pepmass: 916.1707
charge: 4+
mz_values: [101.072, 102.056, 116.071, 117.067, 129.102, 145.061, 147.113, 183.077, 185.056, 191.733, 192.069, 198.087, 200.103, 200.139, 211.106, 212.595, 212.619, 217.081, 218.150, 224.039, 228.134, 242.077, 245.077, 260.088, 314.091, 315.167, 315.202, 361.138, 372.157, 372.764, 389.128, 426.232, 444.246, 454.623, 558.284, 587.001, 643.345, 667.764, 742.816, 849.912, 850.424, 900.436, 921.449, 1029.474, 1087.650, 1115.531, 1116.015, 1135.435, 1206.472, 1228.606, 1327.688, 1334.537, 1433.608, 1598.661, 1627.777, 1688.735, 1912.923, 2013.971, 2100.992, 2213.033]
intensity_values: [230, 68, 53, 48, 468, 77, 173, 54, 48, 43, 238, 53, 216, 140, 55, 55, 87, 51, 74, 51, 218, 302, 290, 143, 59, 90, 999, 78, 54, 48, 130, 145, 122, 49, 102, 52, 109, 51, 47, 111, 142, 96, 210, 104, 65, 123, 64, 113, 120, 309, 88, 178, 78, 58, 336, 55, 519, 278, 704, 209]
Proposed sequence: GSDESDDAKTEAQVQSTAE[Methyl]AGQDVAKEEQAQEPAK, probability 85%; or other, probability 15%
Calculated mass: 3660.6511 Da; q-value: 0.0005; Protein: Dihydrolipoyllysine-residue acetyltransferase component of pyruvate dehydrogenase complex (pdhC, P21883); Position in protein: 88-122
Identified fragments:
147.113: y1 +K
218.150: y2 +A
315.202: y3 +P
444.246: y4 +E
643.345: y6 +AQ
900.436: y8 +EQ
1029.474: y9 +E
1228.606: y11 +AK
1327.688: y12 +V
1627.777: y15 +GQD
849.912: y16(2+) +A
921.449: y17(2+) +E[Methyl]
1912.923: y18 +A
2013.971: y19 +T
2100.992: y20 +S
145.061: b2 +GS
260.088: b3 +D
389.128: b4 +E
1135.435: b11
1206.472: b12 +A
1334.537: b13 +Q
667.764: b13(2+)
1433.608: b14 +V
129.102: y1-18
200.139: y2-18
426.232: y4-18
242.077: b3-18
117.067: a2
361.138: a4
200.103: internal AQ
217.081: internal ES
228.134: internal QV
245.077: internal DE
315.167: internal DAK
101.072: Q immonium
102.056: E immonium

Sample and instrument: organism=Bacillus subtilis subsp. subtilis str. 168. Conditions of this sample: strain: 168. Digestion: trypsin. Spectrometer: Q Exactive.